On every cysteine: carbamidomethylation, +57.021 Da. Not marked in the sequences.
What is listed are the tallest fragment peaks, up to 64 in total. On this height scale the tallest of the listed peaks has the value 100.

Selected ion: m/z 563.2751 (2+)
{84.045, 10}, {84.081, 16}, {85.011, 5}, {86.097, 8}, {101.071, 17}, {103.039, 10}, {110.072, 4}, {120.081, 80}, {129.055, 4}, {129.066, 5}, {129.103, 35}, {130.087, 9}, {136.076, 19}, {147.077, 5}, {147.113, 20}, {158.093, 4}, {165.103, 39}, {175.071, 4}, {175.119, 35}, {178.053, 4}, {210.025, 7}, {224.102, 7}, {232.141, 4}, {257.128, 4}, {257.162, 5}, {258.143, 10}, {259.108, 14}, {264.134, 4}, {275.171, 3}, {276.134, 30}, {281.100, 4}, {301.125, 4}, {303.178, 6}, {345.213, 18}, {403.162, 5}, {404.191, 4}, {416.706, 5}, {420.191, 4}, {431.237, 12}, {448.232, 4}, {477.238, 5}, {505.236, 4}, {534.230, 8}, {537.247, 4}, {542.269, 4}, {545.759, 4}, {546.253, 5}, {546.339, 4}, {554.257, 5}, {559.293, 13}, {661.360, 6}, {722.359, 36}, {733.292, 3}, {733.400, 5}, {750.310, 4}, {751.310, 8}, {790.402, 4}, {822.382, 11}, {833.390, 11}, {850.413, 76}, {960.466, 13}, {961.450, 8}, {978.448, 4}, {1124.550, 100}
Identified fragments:
175.119 → y(1) +R
303.178 → y(2) +Q
431.237 → y(3) +Q
559.293 → y(4) +Q
722.359 → y(5) +Y
850.413 → y(6) +Q
276.134 → b(2) +FQ
404.191 → b(3) +Q
158.093 → y(1)-NH3
542.269 → y(4)-NH3
833.390 → y(6)-NH3
961.450 → y(7)-NH3
259.108 → b(2)-NH3
420.191 → internal QQY
84.045 → immonium Q-NH3
101.071 → immonium Q
120.081 → immonium F
136.076 → immonium Y
Peptide call: FQQYQQQR
Estimated probability: 99%
Lower-ranked matches: none
Modifications: none
Molecular formula: C49H72N16O15
Precursor error: -0.6 ppm
Matched intensity: 46%
Source protein: Rhomboid protein 1, mitochondrial (PCP1, P53259)
Position in protein: 94-101
Order not shown by the fragments: F1-Q2

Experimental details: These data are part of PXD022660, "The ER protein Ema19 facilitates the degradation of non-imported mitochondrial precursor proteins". Organisms in this study: Chlamydomonas reinhardtii and Saccharomyces cerevisiae. Sample details: material: cell lysate; medium: full medium with 2% glucose; extract: GFP-Trap co-immunoprecipitation, on-bead tryptic digest. Digestion enzyme: trypsin. The measurements were made on Q Exactive HF. Processing: isotope clusters collapsed and converted to charge 1; other peaks left as measured.